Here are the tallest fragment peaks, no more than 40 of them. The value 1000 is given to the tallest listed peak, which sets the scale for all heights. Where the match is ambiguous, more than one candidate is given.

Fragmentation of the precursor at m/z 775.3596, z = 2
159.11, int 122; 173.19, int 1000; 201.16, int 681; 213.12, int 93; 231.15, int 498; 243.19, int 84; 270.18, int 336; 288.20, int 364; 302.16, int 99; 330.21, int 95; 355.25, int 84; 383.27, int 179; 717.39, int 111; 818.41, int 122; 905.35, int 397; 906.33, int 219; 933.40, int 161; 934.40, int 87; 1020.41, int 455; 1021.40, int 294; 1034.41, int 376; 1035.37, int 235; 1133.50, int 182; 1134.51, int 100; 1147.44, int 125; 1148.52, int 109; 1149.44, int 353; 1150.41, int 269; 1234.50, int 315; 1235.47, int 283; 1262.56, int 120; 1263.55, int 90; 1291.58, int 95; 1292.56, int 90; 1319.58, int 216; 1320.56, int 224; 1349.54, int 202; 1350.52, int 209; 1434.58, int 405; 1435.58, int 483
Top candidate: SLSLESTDRGSWDP
Estimated confidence: confident, 99%
PTMs: none | Formula: C65H100N18O26 | Monoisotopic mass: 1548.7056 Da | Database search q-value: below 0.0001 | Taxon: Homo sapiens | Neutral mass: 1548.705 Da
Labelled peaks: 159.11 (imm. W); 173.19 (a2); 201.16 (b2); 213.12 (y2-H2O); 231.15 (y2); 270.18 (b3-H2O); 288.20 (b3); 383.27 (b4-H2O); 717.39 (y6); 933.40 (y8); 934.40 (y8 iso1); 1020.41 (y9); 1021.40 (y9 iso1); 1133.50 (b11); 1134.51 (b11 iso1); 1149.44 (y10); 1150.41 (y10 iso1); 1262.56 (y11); 1263.55 (y11 iso1); 1291.58 (a12); 1319.58 (b12); 1320.56 (b12 iso1); 1349.54 (y12); 1350.52 (y12 iso1); 1434.58 (b13)

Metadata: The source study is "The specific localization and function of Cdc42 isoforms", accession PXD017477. The sample was taken from Homo sapiens. The study asks whether the two splice isoforms of CDC42, the ubiquitous (CDC42u) and the brain isoform (CDC42b), bind different partners. GFP-tagged constitutively active forms of each isoform, and a GFP-only control, were expressed in HEK cells and pulled down with GFP-Trap beads. Co-precipitated proteins were identified by LC-MS/MS with 4 replicates per condition. Sample conditions: strain: HEK; material: cell lysate; extract: GFP-Trap immunoprecipitation, on-bead trypsin/LysC digest; time: 2 days after transfection. The proteins had been digested by trypsin. The fragmentation method was HCD, and the measurements were made on Orbitrap Fusion. Expect fragment mass errors of up to 0.5 m/z.